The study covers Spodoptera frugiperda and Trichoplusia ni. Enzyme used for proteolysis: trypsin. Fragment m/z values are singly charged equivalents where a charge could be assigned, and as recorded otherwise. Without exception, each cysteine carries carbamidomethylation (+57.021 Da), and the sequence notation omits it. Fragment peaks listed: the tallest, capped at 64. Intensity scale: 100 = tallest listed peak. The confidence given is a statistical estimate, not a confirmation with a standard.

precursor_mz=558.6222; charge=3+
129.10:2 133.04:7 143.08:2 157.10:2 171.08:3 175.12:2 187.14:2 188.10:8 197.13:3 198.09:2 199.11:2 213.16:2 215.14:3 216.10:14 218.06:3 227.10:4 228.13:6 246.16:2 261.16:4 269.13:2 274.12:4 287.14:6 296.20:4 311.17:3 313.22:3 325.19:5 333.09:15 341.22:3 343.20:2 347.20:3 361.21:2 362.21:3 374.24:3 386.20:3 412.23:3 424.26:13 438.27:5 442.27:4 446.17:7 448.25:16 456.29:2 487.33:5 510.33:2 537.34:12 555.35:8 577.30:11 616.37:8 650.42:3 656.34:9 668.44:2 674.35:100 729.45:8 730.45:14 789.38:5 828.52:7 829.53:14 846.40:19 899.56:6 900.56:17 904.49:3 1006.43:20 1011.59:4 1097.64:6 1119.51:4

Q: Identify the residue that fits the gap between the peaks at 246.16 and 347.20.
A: Observed difference: 101.04. Matching residue: threonine (T). Residue mass: 101.05.

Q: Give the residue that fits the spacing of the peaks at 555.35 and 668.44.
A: Gap of 113.09 observed, consistent with residue mass 113.08 for leucine or isoleucine (L/I).

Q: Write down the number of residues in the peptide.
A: 16 amino acid residues.

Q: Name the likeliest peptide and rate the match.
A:
  VGALTILCGDPETTAR - 99%

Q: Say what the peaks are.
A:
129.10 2 a2+
133.04 7 Imm-C(cam)
143.08 2 unassigned
157.10 2 b2+
171.08 3 unassigned
175.12 2 y1+
187.14 2 int(LT-CO)
188.10 8 unassigned
197.13 3 int(LT-H2O)
198.09 2 unassigned
199.11 2 int(PE-CO)
213.16 2 unassigned
215.14 3 int(LT)
216.10 14 unassigned
218.06 3 int(CG)
227.10 4 int(PE)
228.13 6 b3+
246.16 2 y2+
261.16 4 unassigned
269.13 2 unassigned
274.12 4 int(LC)
287.14 6 unassigned
296.20 4 unassigned
311.17 3 unassigned
313.22 3 a4+
325.19 5 unassigned
333.09 15 int(CGD)
341.22 3 b4+
343.20 2 int(GALT)
347.20 3 y3+
361.21 2 unassigned
362.21 3 unassigned
374.24 3 unassigned
386.20 3 unassigned
412.23 3 unassigned
424.26 13 b5-H2O+
438.27 5 unassigned
442.27 4 b5+
446.17 7 int(LCGD)
448.25 16 y4+
456.29 2 unassigned
487.33 5 unassigned
510.33 2 unassigned
537.34 12 b6-H2O+
555.35 8 b6+
577.30 11 y5+
616.37 8 unassigned
650.42 3 b7-H2O+
656.34 9 y6-H2O+
668.44 2 b7+
674.35 100 y6+
729.45 8 unassigned
730.45 14 unassigned
789.38 5 y7+
828.52 7 unassigned
829.53 14 unassigned
846.40 19 y8+
899.56 6 unassigned
900.56 17 unassigned
904.49 3 unassigned
1006.43 20 y9+
1011.59 4 unassigned
1097.64 6 unassigned
1119.51 4 y10+

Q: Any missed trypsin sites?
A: No site was missed.

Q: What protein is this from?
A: Aspartate aminotransferase (LOC113493187, A0A7E5VEX4, Trichoplusia ni), residues 287 to 302.

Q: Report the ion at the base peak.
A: m/z 674.35 is due to y6+, that is, the last 6 residues (PETTAR), charge 1+.

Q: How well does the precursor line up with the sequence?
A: Against the calculated m/z of 558.6224, the error is -0.4 ppm.